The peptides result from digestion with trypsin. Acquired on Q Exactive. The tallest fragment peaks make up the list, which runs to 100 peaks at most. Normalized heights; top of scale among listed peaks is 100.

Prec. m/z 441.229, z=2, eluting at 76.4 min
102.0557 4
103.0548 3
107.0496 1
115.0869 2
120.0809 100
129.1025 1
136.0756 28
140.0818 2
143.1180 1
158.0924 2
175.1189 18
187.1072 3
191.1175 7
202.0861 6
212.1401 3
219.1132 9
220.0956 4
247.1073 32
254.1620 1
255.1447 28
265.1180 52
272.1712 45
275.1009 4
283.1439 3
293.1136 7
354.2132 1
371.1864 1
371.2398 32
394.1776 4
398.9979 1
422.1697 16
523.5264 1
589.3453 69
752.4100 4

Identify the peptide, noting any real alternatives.
EYFAVPR (confident, 98%)

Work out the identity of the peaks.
{"a1": 102.0557, "Imm-F": 120.0809, "Imm-Y": 136.0756, "y1-NH3": 158.0924, "y1": 175.1189, "int FA-CO": 191.1175, "int FA": 219.1132, "y2-H2O": 254.1620, "y2-NH3": 255.1447, "a2": 265.1180, "y2": 272.1712, "b2-H2O": 275.1009, "b2": 293.1136, "y3-NH3": 354.2132, "y3": 371.2398, "b3-H2O": 422.1697, "y5": 589.3453, "y6": 752.4100}

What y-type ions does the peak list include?
y1, y2, y3, y5 and y6.